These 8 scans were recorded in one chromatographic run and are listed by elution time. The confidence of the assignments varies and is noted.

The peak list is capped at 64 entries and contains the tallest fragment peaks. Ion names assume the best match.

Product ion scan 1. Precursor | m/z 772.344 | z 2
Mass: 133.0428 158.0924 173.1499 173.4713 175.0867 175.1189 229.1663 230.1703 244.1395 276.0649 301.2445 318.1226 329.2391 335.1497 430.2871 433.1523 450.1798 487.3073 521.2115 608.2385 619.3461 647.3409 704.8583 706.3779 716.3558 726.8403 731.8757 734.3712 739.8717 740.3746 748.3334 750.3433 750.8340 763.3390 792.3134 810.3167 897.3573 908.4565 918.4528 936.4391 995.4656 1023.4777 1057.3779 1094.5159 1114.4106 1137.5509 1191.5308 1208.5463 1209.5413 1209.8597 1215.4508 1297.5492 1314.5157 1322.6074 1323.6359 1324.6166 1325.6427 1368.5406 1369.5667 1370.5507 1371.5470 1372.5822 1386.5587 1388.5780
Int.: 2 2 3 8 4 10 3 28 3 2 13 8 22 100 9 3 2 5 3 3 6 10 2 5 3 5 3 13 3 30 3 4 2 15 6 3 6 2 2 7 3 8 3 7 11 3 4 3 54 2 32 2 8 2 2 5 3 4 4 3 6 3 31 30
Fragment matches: y1 = 175.1189; y2 = 335.1497; y3 = 450.1798; y4 = 521.2115; y5 = 608.2385; y6 = 810.3167; y7 = 897.3573; y8 = 1057.3779; y9 = 1114.4106; y10 = 1215.4508; b1 = 329.2391; b2 = 430.2871; b3 = 487.3073; b4 = 647.3409; b5 = 734.3712; b6 = 936.4391; b7 = 1023.4777; b8 = 1094.5159; b9 = 1209.5413; b10 = 1369.5667; y1-NH3 = 158.0924; y2-NH3 = 318.1226; y3-NH3 = 433.1523; y6-H2O = 792.3134; b5-H2O = 716.3558; b9-H2O = 1191.5308; a1 = 301.2445; a4 = 619.3461; a5 = 706.3779; a6 = 908.4565; precursor-H2O++ = 763.3390; internal DC[Carbamidomethyl] = 276.0649; immonium C(cam) = 133.0428; whole tag = 230.1703
Likeliest peptide: [TMT6plex]-VTGC[Carbamidomethyl]SW[Oxidation]SADC[Carbamidomethyl]R
Estimated probability: 90%
Intensity explained: 69%
Taxon: Chlamydomonas reinhardtii
Observed mass: 1542.673 Da

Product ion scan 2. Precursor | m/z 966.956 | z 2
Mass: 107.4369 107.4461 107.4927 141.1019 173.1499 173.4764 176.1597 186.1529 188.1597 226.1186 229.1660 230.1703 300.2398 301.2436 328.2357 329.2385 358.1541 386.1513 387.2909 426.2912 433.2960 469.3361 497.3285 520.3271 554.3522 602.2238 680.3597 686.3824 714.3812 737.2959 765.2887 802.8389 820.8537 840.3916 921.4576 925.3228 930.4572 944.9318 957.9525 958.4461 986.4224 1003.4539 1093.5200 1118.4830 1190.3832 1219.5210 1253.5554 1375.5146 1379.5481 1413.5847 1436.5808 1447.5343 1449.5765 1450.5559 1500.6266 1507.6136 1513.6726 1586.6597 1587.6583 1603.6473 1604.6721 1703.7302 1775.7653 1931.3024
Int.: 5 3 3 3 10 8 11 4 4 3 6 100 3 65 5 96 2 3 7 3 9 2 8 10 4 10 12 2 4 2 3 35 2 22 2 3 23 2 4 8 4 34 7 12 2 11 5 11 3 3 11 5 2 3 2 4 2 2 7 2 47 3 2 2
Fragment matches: none made
Likeliest peptide: unidentified
Observed mass: 1931.897 Da

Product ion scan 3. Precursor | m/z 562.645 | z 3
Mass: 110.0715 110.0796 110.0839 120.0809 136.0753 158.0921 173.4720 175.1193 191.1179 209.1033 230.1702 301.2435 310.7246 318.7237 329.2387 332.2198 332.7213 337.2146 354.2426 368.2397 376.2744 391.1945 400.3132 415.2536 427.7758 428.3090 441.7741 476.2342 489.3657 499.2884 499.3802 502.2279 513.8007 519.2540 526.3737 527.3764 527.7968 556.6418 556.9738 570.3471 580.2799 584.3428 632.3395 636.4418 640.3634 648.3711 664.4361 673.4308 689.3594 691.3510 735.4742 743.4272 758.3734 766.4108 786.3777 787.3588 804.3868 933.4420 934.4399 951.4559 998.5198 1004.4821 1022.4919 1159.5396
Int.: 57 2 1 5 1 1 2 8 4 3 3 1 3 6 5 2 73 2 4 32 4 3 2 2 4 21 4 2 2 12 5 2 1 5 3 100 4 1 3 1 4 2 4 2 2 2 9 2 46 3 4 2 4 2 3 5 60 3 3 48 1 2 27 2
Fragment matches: y1 = 175.1193; y3 = 391.1945; y4 = 519.2540; y5 = 632.3395; y6 = 689.3594; y7 = 804.3868; y8 = 951.4559; y8++ = 476.2342; y9 = 1022.4919; y10++ = 580.2799; b1 = 329.2387; b2 = 428.3090; b3 = 527.3764; b4 = 664.4361; b4++ = 332.7213; b5 = 735.4742; b5++ = 368.2397; b6++ = 441.7741; b7++ = 499.2884; b8++ = 527.7968; b9++ = 584.3428; b10++ = 648.3711; y1-NH3 = 158.0921; y4-NH3 = 502.2279; y7-H2O = 786.3777; y7-NH3 = 787.3588; y8-H2O = 933.4420; y9-H2O = 1004.4821; a1 = 301.2435; a2 = 400.3132; a3 = 499.3802; a4 = 636.4418; precursor-H2O+++ = 556.6418; precursor-NH3+++ = 556.9738; internal HA = 209.1033; immonium H = 110.0715; immonium F = 120.0809; whole tag = 230.1702; y8-H2O isotope = 934.4399
Likeliest peptide: [TMT6plex]-VVVHAFN[Deamidated]GIQSER
Estimated probability: 99%
Intensity explained: 90%
Observed mass: 1684.913 Da

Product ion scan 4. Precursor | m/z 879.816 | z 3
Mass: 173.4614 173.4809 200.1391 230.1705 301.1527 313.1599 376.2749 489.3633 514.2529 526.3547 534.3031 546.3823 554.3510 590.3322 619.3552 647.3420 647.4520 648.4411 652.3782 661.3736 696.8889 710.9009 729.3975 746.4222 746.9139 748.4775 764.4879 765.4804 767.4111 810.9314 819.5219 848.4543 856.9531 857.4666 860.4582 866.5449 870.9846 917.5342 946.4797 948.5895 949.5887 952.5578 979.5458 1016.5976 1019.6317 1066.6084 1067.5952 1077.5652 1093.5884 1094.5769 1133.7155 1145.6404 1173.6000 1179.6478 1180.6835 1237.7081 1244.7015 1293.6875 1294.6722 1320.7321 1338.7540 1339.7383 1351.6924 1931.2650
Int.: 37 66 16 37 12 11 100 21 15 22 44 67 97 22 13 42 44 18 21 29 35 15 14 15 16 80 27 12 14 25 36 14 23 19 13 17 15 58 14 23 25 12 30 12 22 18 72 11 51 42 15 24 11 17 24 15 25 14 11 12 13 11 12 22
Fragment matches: y8 = 917.5342; y9 = 1016.5976; y10 = 1145.6404; y11 = 1244.7015; b10 = 1179.6478; b11 = 1293.6875; b11++ = 647.3420; b12++ = 696.8889; b13++ = 746.4222; b14++ = 810.9314; b15++ = 860.4582; whole tag = 230.1705
Likeliest peptide: [TMT6plex]-RDPAAPEAAANVVEVPLQLPHGR selected as M+1
Estimated probability: 55%
Close rivals: anything else 45%
Observed mass: 2636.426 Da (M+1 peak)

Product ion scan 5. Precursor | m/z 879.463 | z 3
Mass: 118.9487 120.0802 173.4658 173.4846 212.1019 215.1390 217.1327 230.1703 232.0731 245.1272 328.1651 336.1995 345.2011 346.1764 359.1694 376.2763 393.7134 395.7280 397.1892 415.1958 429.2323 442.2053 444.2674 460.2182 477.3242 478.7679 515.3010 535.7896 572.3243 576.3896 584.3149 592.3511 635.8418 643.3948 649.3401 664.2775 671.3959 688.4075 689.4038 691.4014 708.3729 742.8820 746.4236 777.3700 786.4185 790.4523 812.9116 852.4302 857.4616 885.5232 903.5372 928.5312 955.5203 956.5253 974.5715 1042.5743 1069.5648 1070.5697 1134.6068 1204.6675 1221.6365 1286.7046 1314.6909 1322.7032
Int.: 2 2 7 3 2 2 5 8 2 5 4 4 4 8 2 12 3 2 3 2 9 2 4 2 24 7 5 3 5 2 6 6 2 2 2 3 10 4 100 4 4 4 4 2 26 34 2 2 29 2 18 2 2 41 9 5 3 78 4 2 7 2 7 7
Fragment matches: y1 = 376.2763; y2 = 477.3242; y3 = 592.3511; y4 = 689.4038; y5 = 790.4523; y5++ = 395.7280; y6 = 903.5372; y7 = 974.5715; y8 = 1134.6068; y9 = 1221.6365; b1 = 345.2011; b2 = 444.2674; b3 = 515.3010; b4 = 572.3243; b5 = 671.3959; b6 = 786.4185; b7 = 857.4616; b8 = 956.5253; b9 = 1070.5697; b11 = 1314.6909; y4-H2O++ = 336.1995; y6-H2O = 885.5232; a5 = 643.3948; a8 = 928.5312; a9 = 1042.5743; a11 = 1286.7046; internal NP = 212.1019; internal LT = 215.1390; internal PF-CO = 217.1327; internal C[Carbamidomethyl]A = 232.0731; internal PF = 245.1272; internal PFT-H2O = 328.1651; internal PFT = 346.1764; internal NPF = 359.1694; internal NPFT = 460.2182; internal PFTSC[Carbamidomethyl]A = 664.2775; immonium F = 120.0802; whole tag = 230.1703
Likeliest peptide: [TMT6plex]-DVAGVDAVNPFTSC[Carbamidomethyl]ALTPDTK[TMT6plex]
Estimated probability: 99%
Intensity explained: 84%
Observed mass: 2635.367 Da
Cleavage: one end was not made by the enzyme

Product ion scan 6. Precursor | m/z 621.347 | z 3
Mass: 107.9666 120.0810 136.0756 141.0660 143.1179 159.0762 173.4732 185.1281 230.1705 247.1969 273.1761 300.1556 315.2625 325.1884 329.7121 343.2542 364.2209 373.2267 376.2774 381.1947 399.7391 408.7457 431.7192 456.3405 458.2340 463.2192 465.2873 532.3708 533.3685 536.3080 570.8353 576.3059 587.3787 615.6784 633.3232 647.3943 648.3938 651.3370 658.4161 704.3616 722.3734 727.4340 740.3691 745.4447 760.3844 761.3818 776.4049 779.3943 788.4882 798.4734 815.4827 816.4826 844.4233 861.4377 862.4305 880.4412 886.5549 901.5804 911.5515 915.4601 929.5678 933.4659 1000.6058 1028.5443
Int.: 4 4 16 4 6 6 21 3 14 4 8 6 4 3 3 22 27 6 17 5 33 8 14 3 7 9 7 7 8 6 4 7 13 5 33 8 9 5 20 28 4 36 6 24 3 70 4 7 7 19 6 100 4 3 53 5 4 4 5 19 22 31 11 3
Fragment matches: none made
Likeliest peptide: none found
Observed mass: 1861.019 Da

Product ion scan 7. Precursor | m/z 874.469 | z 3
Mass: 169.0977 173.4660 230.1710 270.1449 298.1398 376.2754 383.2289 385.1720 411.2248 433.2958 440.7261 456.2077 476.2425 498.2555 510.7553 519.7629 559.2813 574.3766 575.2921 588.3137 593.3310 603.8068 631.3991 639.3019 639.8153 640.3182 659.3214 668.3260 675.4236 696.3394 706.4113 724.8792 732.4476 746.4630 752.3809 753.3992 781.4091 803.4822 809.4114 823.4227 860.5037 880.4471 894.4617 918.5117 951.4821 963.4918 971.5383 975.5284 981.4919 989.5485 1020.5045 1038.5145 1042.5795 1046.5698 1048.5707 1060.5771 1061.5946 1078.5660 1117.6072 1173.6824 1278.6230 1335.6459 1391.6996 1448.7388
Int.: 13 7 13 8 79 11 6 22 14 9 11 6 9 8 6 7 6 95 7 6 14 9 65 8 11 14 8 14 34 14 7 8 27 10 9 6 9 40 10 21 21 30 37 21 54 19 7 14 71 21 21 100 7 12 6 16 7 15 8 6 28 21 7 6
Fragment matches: y1 = 376.2754; y3 = 574.3766; y4 = 675.4236; y5 = 746.4630; y6 = 803.4822; y7 = 918.5117; y8 = 989.5485; y9 = 1060.5771; y10 = 1173.6824; b4 = 809.4114; b5 = 880.4471; b6 = 951.4821; b7 = 1038.5145; b10 = 1335.6459; b11 = 1448.7388; y8-H2O = 971.5383; y9-H2O = 1042.5795; b7-H2O = 1020.5045; a3 = 668.3260; a4 = 781.4091; internal PA = 169.0977; internal ATP = 270.1449; internal PAE = 298.1398; internal SPAE = 385.1720; internal PAEI = 411.2248; whole tag = 230.1710
Likeliest peptide: [TMT6plex]-MYD[Carbamidomethyl]LAASPAEILAADGATPTK[TMT6plex]
Estimated probability: 30%
Close rivals: [TMT6plex]-M[Carbamidomethyl]YDLAASPAEILAADGATPTK[TMT6plex] 20%; anything else 50%
The site of the modification is ambiguous.
Observed mass: 2620.385 Da

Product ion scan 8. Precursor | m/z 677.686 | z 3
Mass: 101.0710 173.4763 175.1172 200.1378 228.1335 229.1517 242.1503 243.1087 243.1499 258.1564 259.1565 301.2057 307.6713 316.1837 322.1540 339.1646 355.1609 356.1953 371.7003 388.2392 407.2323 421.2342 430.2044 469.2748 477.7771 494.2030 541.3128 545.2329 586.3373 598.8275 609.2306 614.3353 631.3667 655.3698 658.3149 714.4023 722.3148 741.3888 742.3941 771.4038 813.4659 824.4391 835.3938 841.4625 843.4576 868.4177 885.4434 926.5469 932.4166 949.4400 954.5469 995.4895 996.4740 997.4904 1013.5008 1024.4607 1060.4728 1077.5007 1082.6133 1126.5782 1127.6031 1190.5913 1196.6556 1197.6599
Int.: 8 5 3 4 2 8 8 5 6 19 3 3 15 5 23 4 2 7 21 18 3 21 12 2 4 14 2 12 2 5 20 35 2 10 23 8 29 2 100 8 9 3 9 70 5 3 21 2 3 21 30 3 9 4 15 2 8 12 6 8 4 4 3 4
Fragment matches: y1 = 175.1172; y2 = 322.1540; y4 = 494.2030; y5 = 609.2306; y6 = 722.3148; y7 = 835.3938; y8 = 949.4400; y9 = 1077.5007; y10 = 1190.5913; b1 = 301.2057; b2 = 388.2392; b4 = 614.3353; b5 = 742.3941; b6 = 841.4625; b7 = 954.5469; b8 = 1082.6133; b9 = 1196.6556; y2-CH4SO = 258.1564; y4-CH4SO = 430.2044; y5-CH4SO = 545.2329; y6-CH4SO = 658.3149; y7-CH4SO = 771.4038; y8-CH4SO = 885.4434; y8-NH3 = 932.4166; y9-CH4SO = 1013.5008; y9-NH3 = 1060.4728; b6-NH3 = 824.4391; a4 = 586.3373; a5 = 714.4023; a6 = 813.4659; a7 = 926.5469; internal QV-CO = 200.1378; internal QV = 228.1335; internal LQ = 242.1503; internal QN = 243.1087; internal PEQ = 355.1609; internal LQN = 356.1953; internal QVLQ = 469.2748; immonium Q = 101.0710; b9 isotope = 1197.6599
Likeliest peptide: [TMT6plex]-ASPEQVLQNLLDGN[Deamidated]M[Oxidation]R
Estimated probability: 98%
Intensity explained: 79%
Taxon: Chlamydomonas reinhardtii
Observed mass: 2030.036 Da

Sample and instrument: Material from Chlamydomonas reinhardtii was analysed. Experimental condition: material: extracellular vesicles from culture medium. Cleavage enzyme: trypsin. Mass spectrometer: Orbitrap Fusion. Fragmentation method: HCD.